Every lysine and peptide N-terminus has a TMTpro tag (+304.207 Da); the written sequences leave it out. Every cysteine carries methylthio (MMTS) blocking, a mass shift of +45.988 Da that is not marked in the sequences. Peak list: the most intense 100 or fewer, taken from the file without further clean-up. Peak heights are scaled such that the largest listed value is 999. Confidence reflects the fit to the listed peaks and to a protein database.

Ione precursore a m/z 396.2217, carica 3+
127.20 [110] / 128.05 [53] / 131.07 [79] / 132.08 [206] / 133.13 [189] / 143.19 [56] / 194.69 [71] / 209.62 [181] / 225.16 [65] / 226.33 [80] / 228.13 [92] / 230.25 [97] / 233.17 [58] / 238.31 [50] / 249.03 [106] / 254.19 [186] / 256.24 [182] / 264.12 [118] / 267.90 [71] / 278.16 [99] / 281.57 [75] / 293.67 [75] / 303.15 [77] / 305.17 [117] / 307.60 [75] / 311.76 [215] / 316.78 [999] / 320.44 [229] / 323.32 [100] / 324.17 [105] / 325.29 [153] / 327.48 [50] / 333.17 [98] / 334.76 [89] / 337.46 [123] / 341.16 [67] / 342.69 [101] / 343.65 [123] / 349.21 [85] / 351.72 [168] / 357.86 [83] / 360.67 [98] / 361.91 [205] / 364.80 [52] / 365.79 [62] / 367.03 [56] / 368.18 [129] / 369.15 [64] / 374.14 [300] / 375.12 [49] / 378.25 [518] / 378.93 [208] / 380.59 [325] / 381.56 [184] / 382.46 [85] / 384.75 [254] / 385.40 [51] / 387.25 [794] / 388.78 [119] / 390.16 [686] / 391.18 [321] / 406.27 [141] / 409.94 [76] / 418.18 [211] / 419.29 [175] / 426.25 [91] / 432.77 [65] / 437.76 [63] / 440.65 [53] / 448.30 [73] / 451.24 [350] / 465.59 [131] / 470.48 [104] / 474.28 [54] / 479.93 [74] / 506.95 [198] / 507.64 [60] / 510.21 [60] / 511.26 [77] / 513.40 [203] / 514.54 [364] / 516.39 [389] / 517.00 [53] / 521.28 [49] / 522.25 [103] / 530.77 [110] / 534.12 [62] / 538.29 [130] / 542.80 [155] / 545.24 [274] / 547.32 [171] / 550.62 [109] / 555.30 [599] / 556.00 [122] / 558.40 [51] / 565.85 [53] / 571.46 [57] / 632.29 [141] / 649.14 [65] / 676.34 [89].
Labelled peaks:
y3: 349.21
y4: 406.27
y6: 632.29
y6++: 316.78
b1: 418.18
b2: 555.30
b7++: 506.95
Assignment: LHPEGSSR
Match confidence: 0.95
Modified residues: only the fixed ones | Chemical formula: C44[13C]7H84N14[15N]2O16 | Matched intensity: 15% | Bonds covered: 5 of 7 | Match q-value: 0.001 | Source protein: Microtubule cross-linking factor 3 (MTCL3, Q5TF21) | Organism: Homo sapiens | Order not fixed by the main ion series: P3-E4

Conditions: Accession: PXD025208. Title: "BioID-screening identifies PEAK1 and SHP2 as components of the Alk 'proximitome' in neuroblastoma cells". Sampled organism(s): Homo sapiens. The study used BioID proximity labelling to identify proteins near the receptor tyrosine kinase ALK in neuroblastoma cells. Cells expressing inducible ALK-BirA* fusions were stimulated with ALKAL ligands with or without the ALK inhibitor lorlatinib. Biotinylated proteins were pulled down and quantified by TMT multiplexing. Streptavidin pull-down of biotinylated proteins, on-bead LysC/trypsin digestion, TMTpro 16-plex labelling, high-pH reversed-phase fractionation into 5 fractions; nanoLC C18 on Orbitrap Fusion Lumos, SPS-MS3 reporter quantitation. Conditions of this sample: strain: neuroblastoma cell line expressing inducible ALK-BirA*; material: cells; extract: streptavidin pull-down of biotinylated proteins. Proteins were cut into peptides with trypsin. Instrument = Orbitrap Fusion Lumos; fragmentation = CID. MS2 resolution: low (0.5 m/z tolerance).